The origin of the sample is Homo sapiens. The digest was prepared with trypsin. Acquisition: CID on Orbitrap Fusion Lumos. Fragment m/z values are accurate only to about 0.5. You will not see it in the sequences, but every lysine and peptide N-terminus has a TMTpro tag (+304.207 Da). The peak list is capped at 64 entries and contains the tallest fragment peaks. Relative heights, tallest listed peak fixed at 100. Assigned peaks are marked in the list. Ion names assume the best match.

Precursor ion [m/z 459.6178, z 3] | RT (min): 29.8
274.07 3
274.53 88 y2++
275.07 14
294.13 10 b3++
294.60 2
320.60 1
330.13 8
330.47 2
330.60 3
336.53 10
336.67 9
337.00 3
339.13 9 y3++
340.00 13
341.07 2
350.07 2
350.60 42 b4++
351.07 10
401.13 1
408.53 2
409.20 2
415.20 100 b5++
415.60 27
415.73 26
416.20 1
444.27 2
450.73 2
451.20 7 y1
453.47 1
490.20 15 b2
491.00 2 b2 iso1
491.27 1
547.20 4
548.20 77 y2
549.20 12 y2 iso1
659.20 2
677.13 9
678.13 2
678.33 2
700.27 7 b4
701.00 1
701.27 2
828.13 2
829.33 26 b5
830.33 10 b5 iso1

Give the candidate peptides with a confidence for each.
GQPLEPK
Confidence: strong, 95%

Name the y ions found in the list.
y1, y2 and y3.

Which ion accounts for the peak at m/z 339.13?
Assignment for m/z 339.13: y3++, i.e. the last 3 residues (EPK), charge 2+.